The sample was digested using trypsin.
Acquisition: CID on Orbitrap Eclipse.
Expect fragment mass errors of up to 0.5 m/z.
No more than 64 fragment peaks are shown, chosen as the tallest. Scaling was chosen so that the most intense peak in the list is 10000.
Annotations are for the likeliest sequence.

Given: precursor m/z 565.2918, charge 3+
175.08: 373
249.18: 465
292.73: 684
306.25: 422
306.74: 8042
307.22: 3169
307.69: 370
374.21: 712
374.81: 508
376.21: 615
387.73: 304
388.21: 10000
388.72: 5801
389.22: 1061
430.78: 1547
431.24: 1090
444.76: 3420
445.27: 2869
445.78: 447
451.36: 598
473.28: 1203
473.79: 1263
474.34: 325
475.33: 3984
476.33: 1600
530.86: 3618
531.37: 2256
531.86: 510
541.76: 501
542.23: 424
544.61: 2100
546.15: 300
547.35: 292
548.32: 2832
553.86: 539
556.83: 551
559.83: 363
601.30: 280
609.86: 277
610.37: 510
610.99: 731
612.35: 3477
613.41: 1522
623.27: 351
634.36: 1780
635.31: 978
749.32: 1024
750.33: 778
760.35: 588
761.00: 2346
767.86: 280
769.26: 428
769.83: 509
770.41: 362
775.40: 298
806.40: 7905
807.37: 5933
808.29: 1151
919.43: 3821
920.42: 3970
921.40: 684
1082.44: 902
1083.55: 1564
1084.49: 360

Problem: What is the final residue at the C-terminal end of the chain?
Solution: R, that is, arginine.

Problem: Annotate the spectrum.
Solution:
y1+	175.08
b3++	306.74
b1+	376.21
b4++	388.21
b5++	444.76
b6++	473.28
b2+	475.33
b7++	530.86
y9++	541.76
b9++	609.86
b3+	612.35
b3+ isotope	613.41
y5+	634.36
y5+ isotope	635.31
y6+	749.32
b11++	760.35
b4+	775.40
y7+	806.40
y8+	919.43
y9+	1082.44

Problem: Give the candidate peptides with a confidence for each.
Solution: (tmtpro)-AVHYIGDASWDR 0.99

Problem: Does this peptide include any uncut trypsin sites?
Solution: Zero missed sites.

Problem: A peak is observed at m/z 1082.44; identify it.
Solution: For m/z 1082.44, the assignment is y9+: the last 9 residues (YIGDASWDR), charge 1+.

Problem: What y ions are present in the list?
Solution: y1, y5, y6, y7, y8 and y9.

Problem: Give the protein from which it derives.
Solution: Acetoacetyl-CoA synthetase / Long-chain-fatty-acid--CoA ligase (KY5_6528, A0A291QJ60), residues 160 to 171.